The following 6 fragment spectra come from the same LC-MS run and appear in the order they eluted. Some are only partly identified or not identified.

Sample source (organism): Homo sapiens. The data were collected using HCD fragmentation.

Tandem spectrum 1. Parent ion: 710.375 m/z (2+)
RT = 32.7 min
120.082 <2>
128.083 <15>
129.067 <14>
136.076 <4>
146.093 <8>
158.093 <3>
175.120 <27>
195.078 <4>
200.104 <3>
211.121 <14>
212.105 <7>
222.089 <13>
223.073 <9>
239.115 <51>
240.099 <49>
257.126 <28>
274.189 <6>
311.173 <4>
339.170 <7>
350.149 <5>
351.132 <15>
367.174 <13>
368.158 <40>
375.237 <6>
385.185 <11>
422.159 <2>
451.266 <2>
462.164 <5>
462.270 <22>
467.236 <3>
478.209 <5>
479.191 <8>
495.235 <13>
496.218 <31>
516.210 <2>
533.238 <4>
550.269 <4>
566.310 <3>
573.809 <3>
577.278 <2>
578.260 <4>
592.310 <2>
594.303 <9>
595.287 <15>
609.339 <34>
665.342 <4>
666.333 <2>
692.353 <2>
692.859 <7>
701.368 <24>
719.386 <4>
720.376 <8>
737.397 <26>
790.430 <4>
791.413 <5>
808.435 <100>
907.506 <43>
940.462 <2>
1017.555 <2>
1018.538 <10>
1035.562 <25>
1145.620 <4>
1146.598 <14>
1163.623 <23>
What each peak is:
y1 +R 175.120
y2 +V 274.189
y3 +T 375.237
y4 +S 462.270
y5 +F 609.339
y6 +Q 737.397
y7 +A 808.435
y8 +V 907.506
y9 +Q 1035.562
y10 +Q 1163.623
b2 +QQ 257.126
b3 +Q 385.185
y1-NH3 158.093
y5-NH3 592.310
y6-H2O 719.386
y6-NH3 720.376
y7-H2O 790.430
y7-NH3 791.413
y9-H2O 1017.555
y9-NH3 1018.538
y10-H2O 1145.620
y10-NH3 1146.598
b2-H2O 239.115
b2-NH3 240.099
b3-H2O 367.174
b3-NH3 368.158
b4-H2O 495.235
b4-NH3 496.218
b5-H2O 594.303
b5-NH3 595.287
b6-H2O 665.342
b8-H2O 940.462
prec-H2O++ 701.368
internal AQ 200.104
imm F 120.082
Best hit: QQQQVAQFSTVR - 0.99

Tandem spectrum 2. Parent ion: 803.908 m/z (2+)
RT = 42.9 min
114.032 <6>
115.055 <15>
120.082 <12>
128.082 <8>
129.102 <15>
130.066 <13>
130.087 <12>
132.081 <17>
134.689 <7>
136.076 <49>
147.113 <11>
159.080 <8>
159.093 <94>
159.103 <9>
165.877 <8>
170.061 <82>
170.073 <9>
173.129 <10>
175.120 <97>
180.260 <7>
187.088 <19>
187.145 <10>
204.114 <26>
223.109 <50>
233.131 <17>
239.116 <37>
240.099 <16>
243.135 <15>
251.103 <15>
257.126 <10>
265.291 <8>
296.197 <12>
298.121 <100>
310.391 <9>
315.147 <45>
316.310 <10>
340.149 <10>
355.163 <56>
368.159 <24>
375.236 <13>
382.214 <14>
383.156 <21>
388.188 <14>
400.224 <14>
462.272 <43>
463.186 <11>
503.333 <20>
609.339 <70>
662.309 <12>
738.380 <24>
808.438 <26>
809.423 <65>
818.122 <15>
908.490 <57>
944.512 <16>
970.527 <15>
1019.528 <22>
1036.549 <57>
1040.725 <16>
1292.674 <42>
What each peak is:
y1 +R 175.120
y3 +TV 375.236
y4 +S 462.272
y5 +F 609.339
y6 +Q(deam) 738.380
y7 +A 809.423
y8 +V 908.490
y9 +Q 1036.549
y11 +QQ 1292.674
b2 +WQ 315.147
y9-NH3 1019.528
b2-NH3 298.121
internal QQ 257.126
imm F 120.082
imm W 159.093
Best hit: WQQQQVAQ(deam)FSTVR - 0.99

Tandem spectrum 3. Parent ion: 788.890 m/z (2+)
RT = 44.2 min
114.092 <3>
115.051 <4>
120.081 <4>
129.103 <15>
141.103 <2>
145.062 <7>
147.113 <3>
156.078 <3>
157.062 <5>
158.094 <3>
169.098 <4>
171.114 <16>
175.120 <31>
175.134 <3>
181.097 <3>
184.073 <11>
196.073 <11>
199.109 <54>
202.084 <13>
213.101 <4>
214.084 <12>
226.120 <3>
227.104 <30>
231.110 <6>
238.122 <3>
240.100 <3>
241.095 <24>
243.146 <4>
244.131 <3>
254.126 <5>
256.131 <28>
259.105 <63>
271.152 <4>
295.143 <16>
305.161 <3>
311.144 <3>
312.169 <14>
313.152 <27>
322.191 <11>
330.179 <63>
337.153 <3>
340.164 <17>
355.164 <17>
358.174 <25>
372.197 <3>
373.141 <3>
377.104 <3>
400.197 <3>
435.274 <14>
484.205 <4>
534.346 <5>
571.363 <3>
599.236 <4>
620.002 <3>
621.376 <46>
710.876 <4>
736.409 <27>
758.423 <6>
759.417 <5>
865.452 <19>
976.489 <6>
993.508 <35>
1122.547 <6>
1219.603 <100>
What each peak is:
y1 +R 175.120
y2 +F 322.191
y3 +L 435.274
y4 +V 534.346
y5 +S 621.376
y6 +D 736.409
y7 +E 865.452
y8 +Q 993.508
y9 +E 1122.547
y10 +P 1219.603
b2 +SG 145.062
b3 +G 202.084
b4 +G 259.105
b5 +V 358.174
y1-NH3 158.094
y2-NH3 305.161
y8-NH3 976.489
b3-H2O 184.073
b4-H2O 241.095
b5-H2O 340.164
a4 231.110
a5 330.179
internal GG 115.051
internal PE-CO 199.109
internal PE 227.104
internal PEQ-H2O 337.153
internal PEQ 355.164
internal QED 373.141
internal PEQE 484.205
internal PEQED 599.236
imm F 120.081
Best hit: SGGGVPEQEDSVLFR - 0.99

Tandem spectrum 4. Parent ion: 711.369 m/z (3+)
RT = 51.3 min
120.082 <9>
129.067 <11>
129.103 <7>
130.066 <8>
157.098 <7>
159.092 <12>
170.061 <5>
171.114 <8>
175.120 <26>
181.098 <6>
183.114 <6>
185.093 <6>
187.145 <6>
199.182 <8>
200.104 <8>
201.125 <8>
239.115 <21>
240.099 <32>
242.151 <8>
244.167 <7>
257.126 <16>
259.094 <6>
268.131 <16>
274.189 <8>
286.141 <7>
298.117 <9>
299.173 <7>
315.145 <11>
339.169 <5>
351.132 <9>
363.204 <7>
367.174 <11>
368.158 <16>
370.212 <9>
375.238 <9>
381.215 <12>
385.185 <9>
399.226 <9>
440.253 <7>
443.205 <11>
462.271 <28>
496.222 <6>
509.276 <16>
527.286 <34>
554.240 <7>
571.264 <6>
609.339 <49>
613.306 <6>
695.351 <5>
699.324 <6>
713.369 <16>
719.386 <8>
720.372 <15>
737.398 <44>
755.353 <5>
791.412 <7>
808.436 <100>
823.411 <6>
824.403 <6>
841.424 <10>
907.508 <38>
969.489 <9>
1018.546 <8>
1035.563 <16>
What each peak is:
y1 +R 175.120
y2 +V 274.189
y3 +T 375.238
y4 +S 462.271
y5 +F 609.339
y6 +Q 737.398
y7 +A 808.436
y8 +V 907.508
y9 +Q 1035.563
b2 +SP 185.093
b3 +T 286.141
b4 +L 399.226
b5 +Q 527.286
b6 +W 713.369
b7 +Q 841.424
b8 +Q 969.489
y6-H2O 719.386
y6-NH3 720.372
y7-NH3 791.412
y9-NH3 1018.546
b3-H2O 268.131
b4-H2O 381.215
b5-H2O 509.276
b6-H2O 695.351
b7-H2O 823.411
b7-NH3 824.403
a2 157.098
internal VA 171.114
internal TV-H2O 183.114
internal AQ 200.104
internal TV 201.125
internal LQ 242.151
internal QQ 257.126
internal QVA 299.173
internal QW 315.145
internal QQQ 385.185
internal PTLQ 440.253
internal QWQ 443.205
internal QWQQ 571.264
imm F 120.082
imm W 159.092
Best hit: SPTLQWQQQQVAQFSTVR - 0.99

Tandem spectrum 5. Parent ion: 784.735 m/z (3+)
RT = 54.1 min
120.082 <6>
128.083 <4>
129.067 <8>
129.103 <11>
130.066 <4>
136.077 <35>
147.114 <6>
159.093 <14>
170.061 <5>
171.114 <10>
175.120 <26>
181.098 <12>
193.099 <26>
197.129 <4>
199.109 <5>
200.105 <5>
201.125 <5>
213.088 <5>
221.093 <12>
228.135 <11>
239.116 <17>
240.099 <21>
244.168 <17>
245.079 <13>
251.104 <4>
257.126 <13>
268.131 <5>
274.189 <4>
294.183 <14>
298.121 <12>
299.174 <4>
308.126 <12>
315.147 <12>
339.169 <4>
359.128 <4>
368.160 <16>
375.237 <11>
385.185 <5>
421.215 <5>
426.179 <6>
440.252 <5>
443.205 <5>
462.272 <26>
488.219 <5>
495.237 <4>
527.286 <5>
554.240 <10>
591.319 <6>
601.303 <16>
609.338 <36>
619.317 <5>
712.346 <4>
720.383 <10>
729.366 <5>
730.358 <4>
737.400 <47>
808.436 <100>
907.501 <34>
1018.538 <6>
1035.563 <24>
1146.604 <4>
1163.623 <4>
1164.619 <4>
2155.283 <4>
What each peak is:
y1 +R 175.120
y2 +V 274.189
y3 +T 375.237
y4 +S 462.272
y5 +F 609.338
y6 +Q 737.400
y7 +A 808.436
y8 +V 907.501
y9 +Q 1035.563
y10 +Q 1163.623
b2 +GY 221.093
b3 +S 308.126
b6 +PTL 619.317
y9-NH3 1018.538
y10-NH3 1146.604
b5-H2O 488.219
b6-H2O 601.303
b7-H2O 729.366
a2 193.099
a6 591.319
internal VA 171.114
internal PT-H2O 181.098
internal PT 199.109
internal AQ 200.105
internal TV 201.125
internal QV 228.135
internal YS 251.104
internal QQ 257.126
internal QVA 299.174
internal QW 315.147
internal QQQ 385.185
internal PTLQ 440.252
internal QWQ 443.205
imm F 120.082
imm Y 136.077
imm W 159.093
y10 isotope 1164.619
Best hit: GYSPTLQWQQQQVAQFSTVR - 0.99

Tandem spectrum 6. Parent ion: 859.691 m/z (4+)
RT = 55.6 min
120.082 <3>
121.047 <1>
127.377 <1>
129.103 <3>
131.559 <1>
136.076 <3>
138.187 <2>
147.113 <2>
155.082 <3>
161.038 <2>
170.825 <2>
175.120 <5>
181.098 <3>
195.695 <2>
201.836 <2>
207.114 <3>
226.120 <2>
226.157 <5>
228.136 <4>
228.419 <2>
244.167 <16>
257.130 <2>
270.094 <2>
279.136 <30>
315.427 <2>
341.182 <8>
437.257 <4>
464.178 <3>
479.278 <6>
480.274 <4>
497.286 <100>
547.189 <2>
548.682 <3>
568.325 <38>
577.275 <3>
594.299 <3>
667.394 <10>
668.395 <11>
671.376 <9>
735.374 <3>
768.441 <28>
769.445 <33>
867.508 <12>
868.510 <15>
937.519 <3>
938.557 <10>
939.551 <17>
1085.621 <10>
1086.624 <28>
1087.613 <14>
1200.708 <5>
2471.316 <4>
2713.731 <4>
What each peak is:
y1 +R 175.120
y5 497.286
y6 +A 568.325
y7 +V 667.394
y8 +T 768.441
y9 +V 867.508
y10 +A 938.557
y11 +F 1085.621
internal GP 155.082
internal QP 226.120
imm F 120.082
y7 isotope 668.395
y8 isotope 769.445
y9 isotope 868.510
y11 isotope 1086.624
Best hit: (carb)-QQPQQQRGAAKEAAGKSSGPTSLFAVTVAPPGAR isolated at M+1 - 0.20 or (carb)-QQ(deam)PQQQRGAAKEAAGKSSGPTSLFAVTVAPPGAR - 0.10 or (carb)-QQPQQ(deam)QRGAAKEAAGKSSGPTSLFAVTVAPPGAR - 0.05 or (carb)-QQPQQQ(deam)RGAAKEAAGKSSGPTSLFAVTVAPPGAR - 0.05